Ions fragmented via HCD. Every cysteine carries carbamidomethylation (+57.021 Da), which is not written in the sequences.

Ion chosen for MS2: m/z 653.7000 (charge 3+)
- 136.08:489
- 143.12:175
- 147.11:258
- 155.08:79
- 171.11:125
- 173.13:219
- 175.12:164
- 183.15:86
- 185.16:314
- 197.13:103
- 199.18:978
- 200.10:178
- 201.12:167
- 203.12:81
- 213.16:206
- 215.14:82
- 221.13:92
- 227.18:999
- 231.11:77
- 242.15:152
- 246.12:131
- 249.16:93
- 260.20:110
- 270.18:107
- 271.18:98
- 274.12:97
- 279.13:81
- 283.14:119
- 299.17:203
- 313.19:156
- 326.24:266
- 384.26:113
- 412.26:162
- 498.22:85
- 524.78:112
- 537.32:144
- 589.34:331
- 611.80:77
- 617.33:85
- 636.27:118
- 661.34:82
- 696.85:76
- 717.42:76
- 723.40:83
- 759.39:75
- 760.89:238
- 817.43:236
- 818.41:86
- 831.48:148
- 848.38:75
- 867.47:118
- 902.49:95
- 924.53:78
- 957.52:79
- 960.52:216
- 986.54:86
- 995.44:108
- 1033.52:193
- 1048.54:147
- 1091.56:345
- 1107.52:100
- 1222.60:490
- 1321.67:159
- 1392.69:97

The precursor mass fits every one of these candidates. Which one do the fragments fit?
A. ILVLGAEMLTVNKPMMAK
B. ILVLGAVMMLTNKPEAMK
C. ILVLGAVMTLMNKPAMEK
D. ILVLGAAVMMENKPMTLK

The answer is D, ILVLGAAVMMENKPMTLK. For the b and y ions, the match counts are 7 for A, 7 for B, 7 for C and 17 for D.

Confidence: 99%
Labelled peaks: {"143.12": "internal-LG-CO", "147.11": "y_1", "171.11": "internal-LG", "185.16": "internal-LV-CO", "197.13": "internal-TL-H2O", "199.18": "a_2", "200.10": "internal-GAA", "203.12": "internal-VM-CO", "213.16": "internal-LV", "215.14": "internal-TL", "227.18": "b_2", "231.11": "internal-VM", "242.15": "internal-LGA", "260.20": "y_2", "270.18": "internal-VLG", "299.17": "internal-GAAV", "313.19": "internal-LGAA", "326.24": "b_3", "589.34": "y_5", "611.80": "y_10^2+", "661.34": "y_11^2+", "696.85": "y_12^2+", "717.42": "y_6", "760.89": "y_14^2+", "817.43": "y_15^2+", "831.48": "y_7", "960.52": "y_8", "1091.56": "y_9", "1222.60": "y_10", "1321.67": "y_11", "1392.69": "y_12"}